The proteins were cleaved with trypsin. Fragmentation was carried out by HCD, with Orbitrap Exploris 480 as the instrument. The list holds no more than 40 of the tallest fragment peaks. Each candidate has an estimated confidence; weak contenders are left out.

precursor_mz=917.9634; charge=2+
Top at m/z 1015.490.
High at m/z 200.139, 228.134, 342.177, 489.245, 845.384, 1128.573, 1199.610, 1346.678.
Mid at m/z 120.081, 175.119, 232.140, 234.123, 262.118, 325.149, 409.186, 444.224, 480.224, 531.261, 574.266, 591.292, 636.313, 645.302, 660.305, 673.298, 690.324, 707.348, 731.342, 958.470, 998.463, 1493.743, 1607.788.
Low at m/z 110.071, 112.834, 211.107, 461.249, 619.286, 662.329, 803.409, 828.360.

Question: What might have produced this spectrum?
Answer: NLNFFAIGINAENNQR (near certain, 99%)

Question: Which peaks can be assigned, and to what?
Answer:
1015.490 y_9
1199.610 y_11
1128.573 y_10
228.134 b_2
1346.678 y_12
845.384 y_7
342.177 b_3
489.245 b_4
200.139 a_2
958.470 y_8
1493.743 y_13
531.261 y_4
262.118 internal NF
707.348 b_6
409.186 internal NFF
690.324 b_6-NH3
731.342 y_6
120.081 immonium F
234.123 internal NF-CO
480.224 internal NFFA
660.305 y_5
175.119 y_1
998.463 y_9-NH3
1607.788 y_14
325.149 b_3-NH3
636.313 b_5
619.286 b_5-NH3
828.360 y_7-NH3
461.249 a_4
211.107 b_2-NH3
803.409 b_7-NH3

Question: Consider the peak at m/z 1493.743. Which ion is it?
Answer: m/z 1493.743 represents y_13, namely the last 13 residues (FFAIGINAENNQR), charge 1+.

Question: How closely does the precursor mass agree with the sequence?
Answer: That is an error of 0.0 ppm, since the calculated m/z is 917.9634.

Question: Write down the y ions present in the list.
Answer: y1, y4, y5, y6, y7, y8, y9, y10, y11, y12, y13 and y14.

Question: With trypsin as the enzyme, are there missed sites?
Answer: There are none.